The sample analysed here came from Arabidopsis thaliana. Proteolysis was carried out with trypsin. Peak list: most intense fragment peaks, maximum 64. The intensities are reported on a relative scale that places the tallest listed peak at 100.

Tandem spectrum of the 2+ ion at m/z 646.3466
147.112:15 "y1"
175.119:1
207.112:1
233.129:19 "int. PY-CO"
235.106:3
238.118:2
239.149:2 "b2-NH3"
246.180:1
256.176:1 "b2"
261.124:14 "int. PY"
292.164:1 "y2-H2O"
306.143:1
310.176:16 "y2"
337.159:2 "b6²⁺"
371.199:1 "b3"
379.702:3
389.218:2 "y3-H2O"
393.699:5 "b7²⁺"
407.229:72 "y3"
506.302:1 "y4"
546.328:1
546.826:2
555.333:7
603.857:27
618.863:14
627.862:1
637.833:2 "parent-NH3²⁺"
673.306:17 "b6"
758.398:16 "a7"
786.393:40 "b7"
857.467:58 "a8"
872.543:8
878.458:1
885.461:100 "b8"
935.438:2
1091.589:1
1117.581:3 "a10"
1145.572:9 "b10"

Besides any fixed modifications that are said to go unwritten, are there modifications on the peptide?
Nope.

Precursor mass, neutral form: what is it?
That works out to 1290.679 Da: (m/z − 1.00728) × 2.

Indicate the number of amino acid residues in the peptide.
Number of residues: 11.

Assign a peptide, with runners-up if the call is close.
VRDGMNLVPYK
Conf.: secure

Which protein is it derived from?
Probable alpha,alpha-trehalose-phosphate synthase [UDP-forming] 10 (TPS10, O80738), residues 439 to 449; the same sequence is also encoded elsewhere (other genes: 13).

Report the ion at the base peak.
The peak at m/z 885.461 is the ion b8, which here means the first 8 residues (VRDGMNLV), charge 1+.